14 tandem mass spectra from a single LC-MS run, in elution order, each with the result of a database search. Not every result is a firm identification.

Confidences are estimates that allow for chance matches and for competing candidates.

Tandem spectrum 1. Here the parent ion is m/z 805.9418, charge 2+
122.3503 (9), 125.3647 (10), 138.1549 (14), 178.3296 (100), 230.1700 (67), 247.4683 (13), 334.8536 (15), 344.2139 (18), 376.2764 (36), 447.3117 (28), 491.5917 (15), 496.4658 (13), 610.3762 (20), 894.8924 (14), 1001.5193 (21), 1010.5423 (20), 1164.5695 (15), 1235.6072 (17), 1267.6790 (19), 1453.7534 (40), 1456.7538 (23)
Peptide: NK[+229.1629]EEAAEYAK[+229.1629] - moderate
Neutral mass: 1609.869 Da
Labelled peaks: 230.1700 tag ion | 376.2764 y1 | 447.3117 y2 | 610.3762 y3 | 1001.5193 b7 | 1010.5423 y7 | 1164.5695 b8 | 1235.6072 b9

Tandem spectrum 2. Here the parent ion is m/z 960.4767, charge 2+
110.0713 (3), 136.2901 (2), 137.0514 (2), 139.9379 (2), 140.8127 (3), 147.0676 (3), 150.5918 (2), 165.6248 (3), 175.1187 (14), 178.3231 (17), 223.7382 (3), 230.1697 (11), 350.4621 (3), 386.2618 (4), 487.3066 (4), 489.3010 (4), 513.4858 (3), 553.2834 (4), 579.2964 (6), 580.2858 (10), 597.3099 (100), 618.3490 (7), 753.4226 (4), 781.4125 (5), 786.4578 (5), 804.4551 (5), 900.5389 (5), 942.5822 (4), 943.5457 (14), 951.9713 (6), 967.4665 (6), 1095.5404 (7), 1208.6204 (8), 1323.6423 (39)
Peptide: MK[+229.1629]EYGEQIDPSTHR - very strong
Explained intensity: 73%; Bonds covered: 8 of 13; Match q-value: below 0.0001; Protein's organism: Homo sapiens; Neutral mass: 1918.939 Da
Labelled peaks: 110.0713 immonium H | 175.1187 y1 | 230.1697 tag ion | 487.3066 int(K[+229.1629]E) | 489.3010 b2 | 579.2964 y5-H2O | 580.2858 y5-NH3 | 597.3099 y5 | 618.3490 b3 | 781.4125 b4 | 951.9713 precursor-NH3^2 | 967.4665 b6 | 1095.5404 b7 | 1208.6204 b8 | 1323.6423 b9

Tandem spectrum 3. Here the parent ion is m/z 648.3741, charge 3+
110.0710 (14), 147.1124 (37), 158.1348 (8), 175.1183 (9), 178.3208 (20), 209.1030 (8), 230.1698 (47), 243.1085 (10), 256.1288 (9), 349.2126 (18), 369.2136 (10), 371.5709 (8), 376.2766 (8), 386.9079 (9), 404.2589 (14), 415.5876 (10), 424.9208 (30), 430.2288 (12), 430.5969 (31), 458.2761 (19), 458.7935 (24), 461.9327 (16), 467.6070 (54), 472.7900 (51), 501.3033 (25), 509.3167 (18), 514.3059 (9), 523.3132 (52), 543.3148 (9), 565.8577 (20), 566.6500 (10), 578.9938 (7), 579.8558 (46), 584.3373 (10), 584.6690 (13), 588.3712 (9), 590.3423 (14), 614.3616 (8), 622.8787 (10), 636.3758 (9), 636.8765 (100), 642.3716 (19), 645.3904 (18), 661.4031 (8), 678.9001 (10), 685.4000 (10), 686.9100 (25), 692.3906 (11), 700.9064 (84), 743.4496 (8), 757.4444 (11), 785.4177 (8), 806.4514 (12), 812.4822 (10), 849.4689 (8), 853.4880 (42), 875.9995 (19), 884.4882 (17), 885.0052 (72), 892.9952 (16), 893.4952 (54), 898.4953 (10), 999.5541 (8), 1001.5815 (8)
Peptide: K[+229.1629]TTTLSGTAPAAGVVPSR - very weak; or [+229.1629]-KTTTLSGTAPAAGVVPSR - very weak
The site of the modification is ambiguous.
Neutral mass: 1942.100 Da
Labelled peaks under the best match: 175.1183 y1 | 230.1698 tag ion | 458.2761 y4 | 501.3033 b8-H2O^2 | 614.3616 y6 | 642.3716 precursor-H2O^3 | 661.4031 b4 | 685.4000 y7 | 692.3906 y15^2 | 853.4880 y9 | 875.9995 b17-H2O^2 | 885.0052 b17^2 | 1001.5815 b8-H2O

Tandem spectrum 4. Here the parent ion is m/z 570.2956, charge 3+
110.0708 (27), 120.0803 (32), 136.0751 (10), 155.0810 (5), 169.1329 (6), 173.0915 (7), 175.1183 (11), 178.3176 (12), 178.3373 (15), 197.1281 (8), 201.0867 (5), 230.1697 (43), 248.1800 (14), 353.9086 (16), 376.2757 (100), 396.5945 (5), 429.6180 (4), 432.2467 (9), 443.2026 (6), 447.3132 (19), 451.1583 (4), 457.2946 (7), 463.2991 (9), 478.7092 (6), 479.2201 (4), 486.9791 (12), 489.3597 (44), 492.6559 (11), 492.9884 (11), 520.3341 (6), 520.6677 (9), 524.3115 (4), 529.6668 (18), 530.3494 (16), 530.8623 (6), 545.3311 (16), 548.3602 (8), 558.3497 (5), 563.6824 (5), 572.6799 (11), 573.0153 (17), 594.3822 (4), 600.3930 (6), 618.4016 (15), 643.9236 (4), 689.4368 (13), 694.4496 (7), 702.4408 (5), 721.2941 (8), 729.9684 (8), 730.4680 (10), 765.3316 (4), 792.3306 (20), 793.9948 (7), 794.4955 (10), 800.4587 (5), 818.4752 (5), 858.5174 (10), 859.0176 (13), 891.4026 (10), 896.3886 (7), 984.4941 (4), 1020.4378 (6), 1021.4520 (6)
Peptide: FSAHYDAVEAELK[+229.1629] - very strong
Explained intensity: 45%; Bonds covered: 8 of 12; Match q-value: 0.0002; Neutral mass: 1707.865 Da
Labelled peaks: 110.0708 immonium H | 120.0803 immonium F | 136.0751 immonium Y | 230.1697 tag ion | 376.2757 y1 | 443.2026 b4 | 489.3597 y2 | 600.3930 y3-H2O | 618.4016 y3 | 689.4368 y4 | 721.2941 b6 | 792.3306 b7 | 818.4752 y5 | 891.4026 b8 | 1020.4378 b9

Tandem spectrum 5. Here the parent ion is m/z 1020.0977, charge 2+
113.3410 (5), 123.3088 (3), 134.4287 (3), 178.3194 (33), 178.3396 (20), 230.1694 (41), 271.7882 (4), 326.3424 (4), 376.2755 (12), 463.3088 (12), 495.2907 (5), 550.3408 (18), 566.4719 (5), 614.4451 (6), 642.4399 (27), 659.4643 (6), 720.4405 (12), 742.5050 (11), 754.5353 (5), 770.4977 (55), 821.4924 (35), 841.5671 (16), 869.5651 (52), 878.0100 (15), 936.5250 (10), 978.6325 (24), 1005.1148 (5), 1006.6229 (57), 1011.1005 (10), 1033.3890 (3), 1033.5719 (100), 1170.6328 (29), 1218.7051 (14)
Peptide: [+229.1629]-VLK[+72.0211]QVHPDTGISSK[+229.1629] - moderate
Neutral mass: 2038.181 Da
Labelled peaks: 230.1694 tag ion | 376.2755 y1 | 463.3088 y2 | 550.3408 y3 | 614.4451 a3 | 642.4399 b3 | 720.4405 y5 | 742.5050 a4 | 770.4977 b4 | 821.4924 y6 | 841.5671 a5 | 869.5651 b5 | 936.5250 y7 | 978.6325 a6 | 1006.6229 b6 | 1011.1005 precursor-H2O^2 | 1033.5719 y8 | 1170.6328 y9 | 1218.7051 b8

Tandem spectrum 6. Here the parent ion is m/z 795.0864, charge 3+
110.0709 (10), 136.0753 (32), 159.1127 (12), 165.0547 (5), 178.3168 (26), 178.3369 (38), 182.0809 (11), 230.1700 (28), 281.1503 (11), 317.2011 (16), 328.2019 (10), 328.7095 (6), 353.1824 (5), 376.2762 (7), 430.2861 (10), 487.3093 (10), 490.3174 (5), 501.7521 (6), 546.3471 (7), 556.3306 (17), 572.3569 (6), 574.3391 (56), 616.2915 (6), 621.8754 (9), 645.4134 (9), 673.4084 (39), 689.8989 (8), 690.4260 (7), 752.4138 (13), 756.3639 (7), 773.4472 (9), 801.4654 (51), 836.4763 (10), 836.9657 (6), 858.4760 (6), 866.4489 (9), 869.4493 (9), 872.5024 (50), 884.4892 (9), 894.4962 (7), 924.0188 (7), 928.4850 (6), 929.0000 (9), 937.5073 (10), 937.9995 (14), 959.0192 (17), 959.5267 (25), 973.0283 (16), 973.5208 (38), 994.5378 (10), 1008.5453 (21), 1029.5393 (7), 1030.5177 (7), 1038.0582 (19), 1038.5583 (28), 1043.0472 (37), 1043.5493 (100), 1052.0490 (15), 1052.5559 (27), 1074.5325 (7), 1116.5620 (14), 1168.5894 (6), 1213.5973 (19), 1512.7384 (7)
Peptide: [+229.1629]-SLGSVQAPSYGARPVSSAASVY - very strong
Explained intensity: 60%; Bonds covered: 13 of 21; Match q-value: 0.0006; Protein's organism: Homo sapiens; Neutral mass: 2382.237 Da
Labelled peaks: 136.0753 immonium Y | 182.0809 y1 | 230.1700 tag ion | 281.1503 y2 | 317.2011 b1 | 430.2861 b2 | 487.3093 b3 | 546.3471 a4 | 556.3306 b4-H2O | 574.3391 b4 | 645.4134 a5 | 673.4084 b5 | 752.4138 b13^2 | 756.3639 y15^2 | 801.4654 b6 | 872.5024 b7 | 928.4850 b17-H2O^2 | 929.0000 b17-NH3^2 | 937.5073 b17^2 | 973.0283 b18^2 | 1008.5453 b19^2 | 1038.5583 b9-H2O | 1043.0472 b20-H2O^2 | 1043.5493 b20-NH3^2 | 1052.0490 b20^2 | 1052.5559 b20^2 isotope

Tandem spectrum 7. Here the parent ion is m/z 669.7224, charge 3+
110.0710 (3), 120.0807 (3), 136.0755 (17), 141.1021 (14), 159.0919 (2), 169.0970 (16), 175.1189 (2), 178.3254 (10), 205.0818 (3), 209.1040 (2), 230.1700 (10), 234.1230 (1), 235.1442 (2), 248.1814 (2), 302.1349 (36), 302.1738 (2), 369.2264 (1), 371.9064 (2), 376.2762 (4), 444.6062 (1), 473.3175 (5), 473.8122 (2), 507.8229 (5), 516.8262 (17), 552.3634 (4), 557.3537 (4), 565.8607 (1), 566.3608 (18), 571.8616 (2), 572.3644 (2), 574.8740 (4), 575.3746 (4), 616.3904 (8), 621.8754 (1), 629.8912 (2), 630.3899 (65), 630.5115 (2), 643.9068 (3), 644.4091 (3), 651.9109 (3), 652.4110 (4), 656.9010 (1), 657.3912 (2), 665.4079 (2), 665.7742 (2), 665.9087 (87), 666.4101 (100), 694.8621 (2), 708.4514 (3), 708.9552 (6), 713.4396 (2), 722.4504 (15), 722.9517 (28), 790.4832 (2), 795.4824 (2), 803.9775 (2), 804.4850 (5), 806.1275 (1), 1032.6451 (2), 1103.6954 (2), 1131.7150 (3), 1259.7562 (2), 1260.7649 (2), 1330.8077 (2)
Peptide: [+229.1629]-K[+229.1629]GSITSVQAIYVPAD - very strong
Explained intensity: 75%; Bonds covered: 8 of 14; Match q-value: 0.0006; Protein's organism: Homo sapiens; Neutral mass: 2006.145 Da
Labelled peaks: 136.0755 immonium Y | 141.1021 int(PA-CO) | 169.0970 int(PA) | 205.0818 y2 | 230.1700 tag ion | 302.1349 y3 | 302.1738 int(SIT) | 507.8229 b6-H2O^2 | 516.8262 b6^2 | 557.3537 b7-H2O^2 | 566.3608 b7^2 | 621.8754 b8-NH3^2 | 630.3899 b8^2 | 656.9010 b9-H2O^2 | 657.3912 b9-NH3^2 | 665.9087 b9^2 | 666.4101 b9^2 isotope | 713.4396 b10-H2O^2 | 722.4504 b10^2 | 803.9775 b11^2 | 1032.6451 b6 | 1131.7150 b7 | 1330.8077 b9

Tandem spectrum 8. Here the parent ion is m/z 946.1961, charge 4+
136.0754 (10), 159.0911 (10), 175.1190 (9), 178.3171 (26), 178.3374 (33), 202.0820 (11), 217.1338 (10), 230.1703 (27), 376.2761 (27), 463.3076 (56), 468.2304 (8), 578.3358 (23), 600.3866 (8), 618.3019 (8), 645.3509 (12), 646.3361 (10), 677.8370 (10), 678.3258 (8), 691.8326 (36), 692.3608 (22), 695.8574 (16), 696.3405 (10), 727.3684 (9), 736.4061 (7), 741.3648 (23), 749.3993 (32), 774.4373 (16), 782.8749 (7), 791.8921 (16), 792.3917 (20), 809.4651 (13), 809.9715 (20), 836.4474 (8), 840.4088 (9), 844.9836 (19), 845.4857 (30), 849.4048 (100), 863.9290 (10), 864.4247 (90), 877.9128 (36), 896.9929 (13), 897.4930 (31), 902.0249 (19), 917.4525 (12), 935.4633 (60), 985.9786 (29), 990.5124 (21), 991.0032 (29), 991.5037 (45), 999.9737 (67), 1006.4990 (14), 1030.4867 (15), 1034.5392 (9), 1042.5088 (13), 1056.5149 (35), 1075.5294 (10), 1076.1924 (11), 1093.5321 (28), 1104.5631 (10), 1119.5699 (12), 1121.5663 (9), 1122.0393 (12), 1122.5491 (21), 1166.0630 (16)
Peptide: [+229.1629]-RGSDELFSTC[+57.0215]VTN[+0.9840]GPFIMSSNSASAANGNDSK[+229.1629] as its M+1 isotope - strong
Explained intensity: 44%; Bonds covered: 15 of 31; Protein's organism: Homo sapiens; Neutral mass: 3780.755 Da (M+1 peak)
Labelled peaks: 230.1703 tag ion | 376.2761 y1 | 463.3076 y2 | 578.3358 y3 | 645.3509 b4 | 691.8326 b10^2 | 741.3648 b11^2 | 749.3993 y5 | 791.8921 b12^2 | 792.3917 b12^2 isotope | 840.4088 b13-H2O^2 | 849.4048 b13^2 | 877.9128 b14^2 | 917.4525 y7-NH3 | 999.9737 b16^2 | 1034.5392 b7 | 1042.5088 y19^2 | 1056.5149 b17^2 | 1075.5294 y9-NH3 | 1104.5631 b8-NH3 | 1121.5663 b8 | 1122.0393 b18^2 | 1122.5491 b18^2 isotope

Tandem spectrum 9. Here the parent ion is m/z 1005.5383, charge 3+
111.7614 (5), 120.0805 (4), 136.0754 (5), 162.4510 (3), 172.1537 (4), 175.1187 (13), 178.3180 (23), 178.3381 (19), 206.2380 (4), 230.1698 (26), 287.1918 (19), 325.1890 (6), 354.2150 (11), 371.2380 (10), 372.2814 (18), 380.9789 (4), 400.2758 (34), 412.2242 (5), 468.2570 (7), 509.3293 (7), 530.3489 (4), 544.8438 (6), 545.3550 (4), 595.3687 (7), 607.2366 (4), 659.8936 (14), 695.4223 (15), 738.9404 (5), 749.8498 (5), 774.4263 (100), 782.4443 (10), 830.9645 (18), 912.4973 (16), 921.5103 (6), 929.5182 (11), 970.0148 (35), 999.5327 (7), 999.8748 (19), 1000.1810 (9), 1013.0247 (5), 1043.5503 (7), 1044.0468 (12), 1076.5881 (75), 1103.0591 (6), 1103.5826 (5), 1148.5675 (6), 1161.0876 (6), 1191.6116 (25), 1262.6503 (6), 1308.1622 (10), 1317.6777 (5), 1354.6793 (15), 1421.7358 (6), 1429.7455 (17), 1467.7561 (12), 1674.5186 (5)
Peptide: [+229.1629]-GLPYK[+229.1629]ATENDIYN[+0.9840]FFSPLNPVR - very strong
Explained intensity: 78%; Bonds covered: 15 of 21; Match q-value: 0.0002; Protein's organism: Homo sapiens; Neutral mass: 3013.593 Da
Labelled peaks: 120.0805 immonium F | 136.0754 immonium Y | 175.1187 y1 | 230.1698 tag ion | 287.1918 b1 | 325.1890 int(PLN) | 354.2150 y3-NH3 | 371.2380 y3 | 372.2814 a2 | 400.2758 b2 | 468.2570 y4-NH3 | 509.3293 b5^2 | 530.3489 int(K[+229.1629]AT) | 544.8438 b6^2 | 595.3687 b7^2 | 659.8936 b8^2 | 695.4223 y6 | 774.4263 b10^2 | 782.4443 y7 | 830.9645 b11^2 | 912.4973 b12^2 | 929.5182 y8 | 970.0148 b13^2 | 999.5327 precursor-H2O^3 | 999.8748 precursor-NH3^3 | 1043.5503 b14^2 | 1044.0468 b14^2 isotope | 1076.5881 y9 | 1191.6116 y10 | 1308.1622 y20^2 | 1354.6793 y11 | 1467.7561 y12

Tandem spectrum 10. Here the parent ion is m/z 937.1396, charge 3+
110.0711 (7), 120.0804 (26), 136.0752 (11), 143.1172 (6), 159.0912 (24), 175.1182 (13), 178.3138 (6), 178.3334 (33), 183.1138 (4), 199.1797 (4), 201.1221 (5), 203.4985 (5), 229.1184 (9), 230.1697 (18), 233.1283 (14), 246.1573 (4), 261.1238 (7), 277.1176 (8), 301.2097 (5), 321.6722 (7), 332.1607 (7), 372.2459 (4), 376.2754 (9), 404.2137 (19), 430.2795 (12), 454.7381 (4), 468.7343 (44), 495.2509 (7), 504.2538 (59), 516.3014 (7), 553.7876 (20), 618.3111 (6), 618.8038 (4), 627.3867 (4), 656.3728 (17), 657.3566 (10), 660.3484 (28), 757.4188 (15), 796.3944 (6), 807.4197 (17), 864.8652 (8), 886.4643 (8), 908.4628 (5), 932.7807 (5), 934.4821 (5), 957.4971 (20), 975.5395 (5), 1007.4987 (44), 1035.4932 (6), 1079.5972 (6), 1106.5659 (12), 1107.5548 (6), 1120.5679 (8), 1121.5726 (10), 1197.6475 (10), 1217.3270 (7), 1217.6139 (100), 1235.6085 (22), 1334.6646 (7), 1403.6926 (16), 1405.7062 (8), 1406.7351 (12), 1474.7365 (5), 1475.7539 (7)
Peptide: [+229.1629]-AAGSSGFEAVEVAWPYAETPEALAR as its M+1 isotope - very strong
Explained intensity: 60%; Bonds covered: 19 of 24; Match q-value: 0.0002; Protein's organism: Homo sapiens; Neutral mass: 2808.397 Da (M+1 peak)
Labelled peaks: 120.0804 immonium F | 136.0752 immonium Y | 159.0912 immonium W | 175.1182 y1 | 201.1221 int(VE-CO) | 229.1184 int(VE) | 230.1697 tag ion | 233.1283 int(PY-CO) | 246.1573 y2 | 261.1238 int(PY) | 277.1176 int(FE) | 301.2097 b1 | 332.1607 int(PYA) | 372.2459 b2 | 430.2795 y4 | 516.3014 b4 | 656.3728 y6 | 660.3484 b6 | 757.4188 y7 | 807.4197 b7 | 886.4643 y8 | 957.4971 y9 | 1007.4987 b9 | 1106.5659 b10 | 1120.5679 y10 | 1121.5726 y10 isotope | 1217.6139 y11 | 1235.6085 b11 | 1334.6646 b12 | 1403.6926 y12 | 1405.7062 b13 | 1474.7365 y13

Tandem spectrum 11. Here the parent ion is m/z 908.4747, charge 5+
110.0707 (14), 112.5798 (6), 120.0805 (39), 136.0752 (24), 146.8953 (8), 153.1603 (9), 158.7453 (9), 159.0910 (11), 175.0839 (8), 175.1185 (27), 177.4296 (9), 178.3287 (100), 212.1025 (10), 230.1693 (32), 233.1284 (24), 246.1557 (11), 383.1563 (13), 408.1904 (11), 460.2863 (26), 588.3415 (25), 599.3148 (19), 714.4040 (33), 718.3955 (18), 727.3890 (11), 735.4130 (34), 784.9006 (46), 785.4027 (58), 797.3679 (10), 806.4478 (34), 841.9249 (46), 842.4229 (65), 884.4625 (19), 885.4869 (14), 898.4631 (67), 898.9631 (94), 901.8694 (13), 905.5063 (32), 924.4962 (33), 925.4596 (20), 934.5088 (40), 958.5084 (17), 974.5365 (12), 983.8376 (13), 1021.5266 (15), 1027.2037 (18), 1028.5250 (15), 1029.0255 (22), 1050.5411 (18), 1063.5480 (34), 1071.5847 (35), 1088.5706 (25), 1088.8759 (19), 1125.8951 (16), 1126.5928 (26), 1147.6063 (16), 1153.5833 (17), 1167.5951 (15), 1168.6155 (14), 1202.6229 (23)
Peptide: [+229.1629]-AQAWC[+57.0215]YSK[+229.1629]N[+0.9840]NIPYFETSAK[+229.1629]EAINVEQAFQTIAR as its M+1 isotope - moderate; or [+229.1629]-AQAWC[+57.0215]YSK[+229.1629]NN[+0.9840]IPYFETSAK[+229.1629]EAINVEQAFQTIAR as its M+1 isotope - very weak
Protein's organism: Homo sapiens; Neutral mass: 4537.337 Da (M+1 peak)
Labelled peaks under the best match: 120.0805 immonium F | 136.0752 immonium Y | 159.0910 immonium W | 175.1185 y1 | 230.1693 tag ion | 246.1557 y2 | 408.1904 int(PYF) | 460.2863 y4 | 588.3415 y5 | 718.3955 y6-NH3 | 727.3890 b8^2 | 735.4130 y6 | 784.9006 b9^2 | 785.4027 b9^2 isotope | 806.4478 y7 | 841.9249 b10^2 | 842.4229 b10^2 isotope | 898.4631 b11^2 | 898.9631 b11^2 isotope | 934.5088 y8 | 1028.5250 b13^2 | 1029.0255 b13^2 isotope | 1063.5480 y9 | 1125.8951 b23^3

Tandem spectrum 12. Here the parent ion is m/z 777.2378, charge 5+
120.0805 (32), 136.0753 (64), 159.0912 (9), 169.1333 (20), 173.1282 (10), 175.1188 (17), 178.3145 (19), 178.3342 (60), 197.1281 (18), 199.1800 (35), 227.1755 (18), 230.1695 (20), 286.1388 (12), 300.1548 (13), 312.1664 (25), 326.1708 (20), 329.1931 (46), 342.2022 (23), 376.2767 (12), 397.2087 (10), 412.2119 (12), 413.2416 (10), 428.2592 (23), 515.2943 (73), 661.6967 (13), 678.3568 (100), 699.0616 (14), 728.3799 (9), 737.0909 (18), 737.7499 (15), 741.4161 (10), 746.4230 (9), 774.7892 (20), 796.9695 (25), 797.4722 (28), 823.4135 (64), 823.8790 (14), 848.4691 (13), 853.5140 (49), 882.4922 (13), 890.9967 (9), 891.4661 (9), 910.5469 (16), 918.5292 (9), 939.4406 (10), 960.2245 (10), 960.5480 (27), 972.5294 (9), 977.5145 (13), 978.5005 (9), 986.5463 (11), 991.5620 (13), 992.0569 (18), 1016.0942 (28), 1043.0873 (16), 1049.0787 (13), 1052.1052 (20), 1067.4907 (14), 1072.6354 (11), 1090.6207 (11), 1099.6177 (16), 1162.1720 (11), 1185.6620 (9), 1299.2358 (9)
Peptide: LLDAVDTYIPVPARDLEK[+229.1629]PFLLPVEAVYSVPGR - strong
Explained intensity: 44%; Bonds covered: 12 of 32; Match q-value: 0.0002; Protein's organism: Homo sapiens; Neutral mass: 3881.153 Da
Labelled peaks: 120.0805 immonium F | 136.0753 immonium Y | 175.1188 y1 | 199.1800 a2 | 227.1755 b2 | 230.1695 tag ion | 286.1388 int(DAV) | 300.1548 int(LDA) | 312.1664 y3-NH3 | 326.1708 int(PVE) | 329.1931 y3 | 342.2022 b3 | 397.2087 int(PVEA) | 413.2416 b4 | 428.2592 y4 | 515.2943 y5 | 678.3568 y6 | 728.3799 b7 | 848.4691 y8 | 960.2245 y24^3 | 977.5145 y9

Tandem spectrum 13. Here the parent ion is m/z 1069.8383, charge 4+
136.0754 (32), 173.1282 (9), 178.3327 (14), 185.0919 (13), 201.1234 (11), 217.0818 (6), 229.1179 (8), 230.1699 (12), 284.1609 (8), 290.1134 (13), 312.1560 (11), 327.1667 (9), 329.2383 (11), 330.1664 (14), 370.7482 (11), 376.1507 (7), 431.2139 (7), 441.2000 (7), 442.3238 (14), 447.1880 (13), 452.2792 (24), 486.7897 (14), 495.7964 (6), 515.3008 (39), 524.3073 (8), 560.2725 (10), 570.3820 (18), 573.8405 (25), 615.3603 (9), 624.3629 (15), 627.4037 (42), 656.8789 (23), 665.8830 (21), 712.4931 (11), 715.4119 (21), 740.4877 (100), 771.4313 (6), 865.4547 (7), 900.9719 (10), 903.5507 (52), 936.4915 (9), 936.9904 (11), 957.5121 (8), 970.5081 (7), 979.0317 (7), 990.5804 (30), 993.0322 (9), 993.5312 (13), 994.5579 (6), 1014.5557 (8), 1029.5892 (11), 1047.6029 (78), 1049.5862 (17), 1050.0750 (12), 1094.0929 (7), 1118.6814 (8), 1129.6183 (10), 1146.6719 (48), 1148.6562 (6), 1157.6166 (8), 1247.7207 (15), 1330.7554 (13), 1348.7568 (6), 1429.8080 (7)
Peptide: [+229.1629]-VIQGLYSGVTTVELDTLAAETAATLTTK[+229.1629]HPDYAILAA - strong
Explained intensity: 61%; Bonds covered: 14 of 36; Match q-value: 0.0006; Protein's organism: Homo sapiens; Neutral mass: 4275.324 Da
Labelled peaks: 136.0754 immonium Y | 173.1282 int(VT-CO) | 201.1234 int(VT) | 217.0818 int(DT) | 229.1179 int(VE) | 230.1699 tag ion | 312.1560 int(TVE-H2O) | 329.2383 b1 | 330.1664 int(TVE) | 376.1507 int(PDY) | 431.2139 int(TTVE) | 442.3238 b2 | 447.1880 int(PDYA) | 560.2725 int(PDYAI) | 570.3820 b3 | 627.4037 b4 | 712.4931 a5 | 740.4877 b5 | 903.5507 b6 | 970.5081 y9 | 990.5804 b7 | 1029.5892 b8-H2O | 1047.6029 b8 | 1050.0750 y18-NH3^2 | 1094.0929 y19^2 | 1118.6814 a9 | 1129.6183 y20^2 | 1146.6719 b9 | 1247.7207 b10 | 1330.7554 b11-H2O | 1348.7568 b11

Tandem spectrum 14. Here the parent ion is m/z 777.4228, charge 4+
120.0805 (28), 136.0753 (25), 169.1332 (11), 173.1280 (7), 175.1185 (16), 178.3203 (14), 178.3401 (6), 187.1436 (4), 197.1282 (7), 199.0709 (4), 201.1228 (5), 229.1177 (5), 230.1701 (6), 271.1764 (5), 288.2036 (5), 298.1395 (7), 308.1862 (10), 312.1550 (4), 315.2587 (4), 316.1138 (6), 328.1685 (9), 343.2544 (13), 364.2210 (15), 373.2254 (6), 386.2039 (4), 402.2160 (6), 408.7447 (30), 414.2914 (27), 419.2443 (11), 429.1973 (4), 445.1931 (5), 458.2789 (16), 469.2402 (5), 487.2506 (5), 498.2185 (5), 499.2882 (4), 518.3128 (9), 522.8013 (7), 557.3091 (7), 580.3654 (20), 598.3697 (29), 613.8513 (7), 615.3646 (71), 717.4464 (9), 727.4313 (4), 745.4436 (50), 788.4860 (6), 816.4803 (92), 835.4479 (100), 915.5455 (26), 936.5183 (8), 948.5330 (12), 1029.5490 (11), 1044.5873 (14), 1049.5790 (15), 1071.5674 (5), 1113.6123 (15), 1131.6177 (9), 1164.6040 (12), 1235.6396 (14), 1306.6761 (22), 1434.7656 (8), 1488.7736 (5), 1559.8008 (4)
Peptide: IAPSFAVESIEDALK[+229.1629]AADTIGYPVMIR - strong
Explained intensity: 49%; Bonds covered: 11 of 26; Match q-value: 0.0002; Protein's organism: Homo sapiens; Neutral mass: 3105.662 Da
Labelled peaks: 120.0805 immonium F | 136.0753 immonium Y | 169.1332 int(PV-CO) | 173.1280 int(SI-CO) | 175.1185 y1 | 197.1282 int(PV) | 201.1228 int(SI) | 229.1177 int(VE) | 230.1701 tag ion | 271.1764 y2-NH3 | 288.2036 y2 | 308.1862 y5^2 | 316.1138 int(EDA) | 328.1685 int(PVM) | 402.2160 y3-NH3 | 419.2443 y3 | 429.1973 int(IEDA) | 445.1931 int(SIED) | 518.3128 y4 | 615.3646 y5 | 835.4479 y7 | 936.5183 b16^2 | 948.5330 y8 | 1029.5490 b18^2 | 1049.5790 y9 | 1071.5674 b19-NH3^2 | 1164.6040 y10 | 1235.6396 y11 | 1306.6761 y12 | 1488.7736 y26-NH3^2

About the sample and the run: In terms of species, the sample is from Homo sapiens. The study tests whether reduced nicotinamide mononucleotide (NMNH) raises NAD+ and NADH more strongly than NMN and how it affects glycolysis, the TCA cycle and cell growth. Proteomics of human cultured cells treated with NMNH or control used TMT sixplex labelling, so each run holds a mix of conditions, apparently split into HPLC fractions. Sample details: material: cultured cells. Digestion was done with trypsin. MS instrument: Orbitrap Fusion Lumos | fragmentation: HCD.